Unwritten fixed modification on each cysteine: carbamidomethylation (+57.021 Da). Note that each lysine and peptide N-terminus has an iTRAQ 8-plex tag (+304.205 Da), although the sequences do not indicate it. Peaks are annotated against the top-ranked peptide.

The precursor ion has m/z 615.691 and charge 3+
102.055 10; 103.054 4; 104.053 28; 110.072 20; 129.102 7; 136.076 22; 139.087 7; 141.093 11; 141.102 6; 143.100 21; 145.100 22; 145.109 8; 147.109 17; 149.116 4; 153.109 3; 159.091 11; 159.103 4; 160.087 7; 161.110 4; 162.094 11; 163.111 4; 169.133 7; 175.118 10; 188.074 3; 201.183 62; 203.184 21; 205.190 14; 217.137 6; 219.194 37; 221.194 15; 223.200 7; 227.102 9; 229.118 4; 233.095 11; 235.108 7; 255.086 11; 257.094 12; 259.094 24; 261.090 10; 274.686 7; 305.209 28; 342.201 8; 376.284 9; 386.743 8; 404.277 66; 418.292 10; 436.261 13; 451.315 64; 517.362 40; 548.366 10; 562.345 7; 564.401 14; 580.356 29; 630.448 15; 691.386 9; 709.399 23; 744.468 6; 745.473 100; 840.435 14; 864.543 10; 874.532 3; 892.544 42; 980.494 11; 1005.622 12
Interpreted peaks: [(102.055, "E immonium"), (104.053, "M immonium"), (229.118, "int LD"), (233.095, "int ME-CO"), (261.090, "int ME"), (305.209, "intact tag"), (342.201, "int LLD"), (376.284, "a1"), (404.277, "b1"), (451.315, "y1"), (517.362, "b2"), (562.345, "y2-H2O"), (580.356, "y2"), (630.448, "b3"), (691.386, "y3-H2O"), (709.399, "y3"), (745.473, "b4"), (840.435, "y4"), (864.543, "a5"), (874.532, "b5-H2O"), (892.544, "b5"), (1005.622, "b6")]
Best hit: VLLDFLMEEK
Estimated confidence: 99%
Modified residues: only the fixed ones
Elemental formula: C71[13C]14H141N17[15N]2O23S
Intensity explained: 51%
Bond coverage: 9 of 9
Taxon: Homo sapiens
Measured neutral mass: 1844.051 Da

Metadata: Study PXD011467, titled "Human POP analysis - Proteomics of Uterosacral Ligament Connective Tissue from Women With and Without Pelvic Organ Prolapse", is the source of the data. The sample originates from Homo sapiens. Sample details: material: uterosacral ligament connective tissue. Peptides were produced with trypsin as the protease. Data were collected on Q Exactive.